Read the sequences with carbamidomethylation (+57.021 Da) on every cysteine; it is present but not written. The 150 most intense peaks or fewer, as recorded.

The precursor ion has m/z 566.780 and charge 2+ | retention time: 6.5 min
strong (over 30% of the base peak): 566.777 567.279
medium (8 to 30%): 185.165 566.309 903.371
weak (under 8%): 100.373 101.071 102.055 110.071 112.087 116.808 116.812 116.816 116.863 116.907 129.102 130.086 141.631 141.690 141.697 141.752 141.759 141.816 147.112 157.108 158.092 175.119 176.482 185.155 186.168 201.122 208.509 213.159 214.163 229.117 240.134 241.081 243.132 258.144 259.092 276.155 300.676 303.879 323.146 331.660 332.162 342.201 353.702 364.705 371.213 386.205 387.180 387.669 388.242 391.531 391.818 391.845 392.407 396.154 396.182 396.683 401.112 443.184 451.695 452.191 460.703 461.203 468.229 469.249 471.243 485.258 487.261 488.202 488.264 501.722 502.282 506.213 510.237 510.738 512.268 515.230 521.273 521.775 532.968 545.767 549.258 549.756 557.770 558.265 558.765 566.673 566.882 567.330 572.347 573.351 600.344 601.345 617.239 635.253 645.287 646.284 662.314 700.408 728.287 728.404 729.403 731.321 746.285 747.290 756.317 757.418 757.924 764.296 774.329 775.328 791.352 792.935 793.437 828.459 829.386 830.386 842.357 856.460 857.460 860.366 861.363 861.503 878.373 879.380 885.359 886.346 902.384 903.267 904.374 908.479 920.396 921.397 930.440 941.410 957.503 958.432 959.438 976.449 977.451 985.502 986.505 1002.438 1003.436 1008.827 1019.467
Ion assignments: y1 +R at 175.119, y3 +GR at 388.242, y4 +N at 502.282, y5 +C at 662.314, y5^2 at 331.660, y6 +E at 791.352, y6^2 at 396.182, y7 +E at 920.396, y7^2 at 460.703, y8 +V at 1019.467, y8^2 at 510.237, b2 +LV at 213.159, b3 +E at 342.201, b4 +E at 471.243, b8 at 958.432, y1-18 at 157.108, y1-17 at 158.092, y3-17 at 371.213, y4-17 at 485.258, y4-17^2 at 243.132, y5-17 at 645.287, y5-17^2 at 323.146, y6-17 at 774.329, y6-18^2 at 387.180, y6-17^2 at 387.669, y7-18 at 902.384, y7-17 at 903.371, y7-18^2 at 451.695, y7-17^2 at 452.191, y8-17 at 1002.438, y8-17^2 at 501.722, b6-17 at 728.287, b8-17 at 941.410, a2 at 185.165, a8 at 930.440, prec-18^2 at 557.770, prec-17^2 at 558.265, prec^2 at 566.777, int(VE-28) at 201.122, int(VE) at 229.117, int(EE-18) at 241.081, int(EE) at 259.092, int(CNGR) at 488.202, imm. E at 102.055, imm. R-17 at 112.087, a2+i at 186.168, b2+i at 214.163, y5^2+i at 332.162, y6^2+i at 396.683, y7^2+i at 461.203, y8^2+i at 510.738, prec-17^2+i at 558.765, prec^2+i at 567.279, y6-17+i at 775.328, y7-17+i at 904.374, y7+i at 921.397, b8+i at 959.438, y8-17+i at 1003.436
Proposed peptide: LVEECNGRR
Certainty: almost certain, 99%
PTMs: only the fixed ones
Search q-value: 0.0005
From protein: Phosphatidylserine lipase ABHD16A (ABHD16A, O95870)
Species: Homo sapiens
Order taken from the database: G7-R8
Likely co-fragmented peptide: RSAATLQQEK/2 at m/z 566.31, with y1 at 147.112, y2 at 276.155, b5 at 487.261, b6 at 600.344, b7 at 728.404, b8 at 856.460, b9 at 985.502

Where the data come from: The sample is from Homo sapiens. The sample: material: right atrium biopsy; clinical group: mitral valve regurgitation; fraction: 9. Digestion was done with trypsin. Setup: Q Exactive, HCD.